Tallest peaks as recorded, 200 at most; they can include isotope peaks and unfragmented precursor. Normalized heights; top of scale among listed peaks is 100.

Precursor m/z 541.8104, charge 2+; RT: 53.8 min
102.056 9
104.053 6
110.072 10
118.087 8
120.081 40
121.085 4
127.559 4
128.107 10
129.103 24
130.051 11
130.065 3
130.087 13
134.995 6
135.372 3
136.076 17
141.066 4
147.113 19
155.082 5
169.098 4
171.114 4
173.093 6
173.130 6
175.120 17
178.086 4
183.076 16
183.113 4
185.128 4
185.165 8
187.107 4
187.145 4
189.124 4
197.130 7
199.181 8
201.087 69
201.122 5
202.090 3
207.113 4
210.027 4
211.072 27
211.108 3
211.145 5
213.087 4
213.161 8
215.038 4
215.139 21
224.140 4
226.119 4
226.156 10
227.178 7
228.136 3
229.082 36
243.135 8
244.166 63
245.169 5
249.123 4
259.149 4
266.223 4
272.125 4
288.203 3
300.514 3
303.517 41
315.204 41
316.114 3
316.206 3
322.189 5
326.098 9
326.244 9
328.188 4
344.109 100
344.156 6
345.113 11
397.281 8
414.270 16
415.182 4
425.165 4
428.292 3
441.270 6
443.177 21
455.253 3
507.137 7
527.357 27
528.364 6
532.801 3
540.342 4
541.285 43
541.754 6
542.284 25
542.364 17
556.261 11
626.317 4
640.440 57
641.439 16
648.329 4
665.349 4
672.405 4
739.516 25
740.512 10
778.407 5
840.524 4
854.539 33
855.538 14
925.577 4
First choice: [+42.0106]-DADVLLVAPK, 70%; something else, 30%
Ions assigned: y1-H2O = 129.10; a1 = 130.05; y1-NH3 = 130.09; y1 = 147.11; internal AP = 169.10; internal VA = 171.11; internal VL-CO = 185.17; internal LL-CO = 199.18; a2 = 201.09; a2 isotope = 202.09; b2-H2O = 211.07; internal VL = 213.16; y2-H2O = 226.16; internal LL = 227.18; b2 = 229.08; y2 = 244.17; y2 isotope = 245.17; y3 = 315.20; a3 = 316.11; y3 isotope = 316.21; b3-H2O = 326.10; internal VLL = 326.24; internal DVL = 328.19; b3 = 344.11; b3 isotope = 345.11; internal LLVA = 397.28; y4 = 414.27; a4 = 415.18; b4-H2O = 425.17; internal DVLL = 441.27; b4 = 443.18; y5 = 527.36; y5 isotope = 528.36; precursor-H2O++ = 532.80; b5 = 556.26; y6 = 640.44; y6 isotope = 641.44; y7 = 739.52; y8 = 854.54; y8 isotope = 855.54; y9 = 925.58

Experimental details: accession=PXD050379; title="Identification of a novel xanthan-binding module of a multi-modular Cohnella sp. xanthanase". Sample from Cohnella sp. Experimental condition: strain: 56 VKM B-36720; genome: JAZDQE000000000; material: culture supernatant (secretome); extract: in-gel tryptic digest. Proteolysis: trypsin. Spectra from Q Exactive HF, fragmentation method HCD.